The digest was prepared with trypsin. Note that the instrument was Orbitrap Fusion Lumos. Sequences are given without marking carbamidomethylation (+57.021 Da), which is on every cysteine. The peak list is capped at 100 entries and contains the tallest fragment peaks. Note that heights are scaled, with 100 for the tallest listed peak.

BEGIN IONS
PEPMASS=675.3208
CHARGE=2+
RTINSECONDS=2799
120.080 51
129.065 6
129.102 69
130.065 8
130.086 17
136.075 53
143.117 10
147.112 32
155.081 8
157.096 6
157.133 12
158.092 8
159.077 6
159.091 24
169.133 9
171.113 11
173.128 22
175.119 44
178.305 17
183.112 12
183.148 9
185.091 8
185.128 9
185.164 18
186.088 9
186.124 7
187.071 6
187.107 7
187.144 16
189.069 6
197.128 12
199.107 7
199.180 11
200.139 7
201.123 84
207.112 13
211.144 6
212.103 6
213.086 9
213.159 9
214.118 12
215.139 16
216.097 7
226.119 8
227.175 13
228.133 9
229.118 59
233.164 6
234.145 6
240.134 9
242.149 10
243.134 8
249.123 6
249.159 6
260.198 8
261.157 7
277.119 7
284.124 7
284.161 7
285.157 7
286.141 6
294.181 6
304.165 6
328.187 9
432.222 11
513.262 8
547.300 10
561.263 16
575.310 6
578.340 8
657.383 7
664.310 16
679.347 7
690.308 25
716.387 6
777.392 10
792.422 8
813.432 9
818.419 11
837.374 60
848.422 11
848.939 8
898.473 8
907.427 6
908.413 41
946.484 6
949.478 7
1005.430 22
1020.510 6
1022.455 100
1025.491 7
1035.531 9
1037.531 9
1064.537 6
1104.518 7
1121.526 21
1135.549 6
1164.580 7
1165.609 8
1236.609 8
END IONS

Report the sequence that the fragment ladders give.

Precursor m/z = 675.3208, charge = 2+, neutral mass = 1348.627 Da.

y series | from C-terminus | start H2O + H+ (19.018):
y1 175.119: +156.101 = R
y2 304.165: +129.046 = E
y3 432.222: +128.057 = Q
y4 561.263: +129.041 = E
y5 690.308: +129.045 = E
y6 837.374: +147.066 = F
y7 908.413: +71.039 = A
y8 1022.455: +114.042 = N
y9 1121.526: +99.071 = V
Last y ion to whole peptide (MH+): 228.11 = a mass that would fit D + L/I, or E + V, or M + P

In the b series, reading runs from the N-terminus and begins at a proton (1.007):
b2 229.118: +228.111 = a mass that would fit D + L/I, or E + V, or M + P
b3 328.187: +99.069 = V
b5 513.262: +185.075 = a mass that would fit A + N, or G + Q

Putting the steps together: <228.111>VNAFEEQER. This is not a full sequence.

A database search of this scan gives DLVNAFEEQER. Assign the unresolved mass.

228.111 Da is DL, whose residues add up to 228.111.
Total: 1348.626 Da calculated, 1348.627 Da from the precursor.

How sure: near certain, 99%
Interpreted peaks: 175.12 (y1); 304.17 (y2); 432.22 (y3); 561.26 (y4); 690.31 (y5); 837.37 (y6); 908.41 (y7); 1022.46 (y8); 1121.53 (y9); 229.12 (b2); 328.19 (b3); 513.26 (b5); 158.09 (y1-NH3); 1005.43 (y8-NH3); 201.12 (a2); 285.16 (int. VNA); 120.08 (F immonium)